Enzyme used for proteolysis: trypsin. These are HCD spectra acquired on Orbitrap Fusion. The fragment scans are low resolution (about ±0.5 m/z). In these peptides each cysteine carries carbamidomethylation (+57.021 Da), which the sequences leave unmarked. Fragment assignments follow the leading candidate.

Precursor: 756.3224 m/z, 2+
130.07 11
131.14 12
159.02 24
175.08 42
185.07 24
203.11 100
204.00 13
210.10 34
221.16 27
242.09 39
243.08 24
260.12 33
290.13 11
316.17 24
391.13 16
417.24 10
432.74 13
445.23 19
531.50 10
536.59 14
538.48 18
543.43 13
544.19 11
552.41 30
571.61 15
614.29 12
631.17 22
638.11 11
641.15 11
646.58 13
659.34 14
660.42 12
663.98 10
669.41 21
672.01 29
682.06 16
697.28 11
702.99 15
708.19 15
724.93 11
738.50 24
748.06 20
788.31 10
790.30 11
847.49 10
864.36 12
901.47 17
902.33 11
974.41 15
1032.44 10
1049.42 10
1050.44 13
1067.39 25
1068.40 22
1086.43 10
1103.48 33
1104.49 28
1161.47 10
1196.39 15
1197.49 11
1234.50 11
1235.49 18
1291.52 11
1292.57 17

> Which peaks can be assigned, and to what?
- y2, 221.16
- y10, 1067.39
- y11, 1196.39
- b2, 203.11
- b3, 316.17
- b4, 445.23
- b9, 974.41
- b10, 1103.48
- b10^2+, 552.41
- b11, 1234.50
- b12, 1291.52
- y3-H2O, 260.12
- y8-H2O, 864.36
- y10-H2O, 1049.42
- y10-NH3, 1050.44
- y12-NH3, 1292.57
- b2-H2O, 185.07
- b10-NH3, 1086.43
- a2, 175.08
- a4, 417.24
- b10 isotope, 1104.49
- y11 isotope, 1197.49

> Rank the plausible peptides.
MALEGKDDNEMGTT (0.99)

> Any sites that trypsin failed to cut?
No cut occurred after K6, so the count is 1.